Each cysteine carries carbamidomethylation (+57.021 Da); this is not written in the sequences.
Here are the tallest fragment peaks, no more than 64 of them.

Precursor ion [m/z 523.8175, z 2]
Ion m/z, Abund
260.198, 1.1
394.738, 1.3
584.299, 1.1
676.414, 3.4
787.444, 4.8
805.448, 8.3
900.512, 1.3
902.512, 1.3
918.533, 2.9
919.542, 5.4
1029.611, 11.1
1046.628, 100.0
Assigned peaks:
260.198  y(2) +LK
676.414  y(5) +MK[hydroxyisobutyryl]A
805.448  y(6) +E
918.533  y(7) +L
787.444  b(6)
900.512  b(7) +L
1046.628  parent
Match: KLEMK[hydroxyisobutyryl]ALK, probability 85%
Theoretical neutral mass: 1045.6206 Da
Mass error: -0.1 ppm
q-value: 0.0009
Order not fixed by the main ion series: M4-A6

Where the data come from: The sample was prepared from Mus musculus. Experimental condition: material: kidney. The proteins were cleaved with trypsin. Tandem mass spectra were obtained on timsTOF Pro. Peaks come from MaxQuant's processed lists, in which most multiply charged fragments are given as 1+.